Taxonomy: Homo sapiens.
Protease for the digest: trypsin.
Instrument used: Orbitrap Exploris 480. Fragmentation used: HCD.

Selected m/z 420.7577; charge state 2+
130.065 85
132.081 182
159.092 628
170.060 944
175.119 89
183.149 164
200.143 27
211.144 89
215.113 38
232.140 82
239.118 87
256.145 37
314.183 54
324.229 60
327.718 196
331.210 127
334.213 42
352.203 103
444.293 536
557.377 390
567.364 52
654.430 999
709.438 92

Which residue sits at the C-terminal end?
Arginine [R].

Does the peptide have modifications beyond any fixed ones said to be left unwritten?
No, there is none to report.

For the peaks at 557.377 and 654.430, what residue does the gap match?
They sit 97.053 apart, and that matches proline (P) (residue mass 97.053).

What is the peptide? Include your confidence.
WPLLVGR 99%

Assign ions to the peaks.
y(1) 175.119 | y(2) 232.140 | y(3) 331.210 | y(4) 444.293 | y(5) 557.377 | y(6) 654.430 | y(6)(2+) 327.718 | y(2)-NH3 215.113 | y(3)-NH3 314.183 | a(2) 256.145 | internal PL-CO 183.149 | internal PL 211.144 | internal PLL 324.229 | Imm-W 159.092

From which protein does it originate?
Leucine-rich PPR motif-containing protein, mitochondrial (LRPPRC, P42704), residues 443 to 449.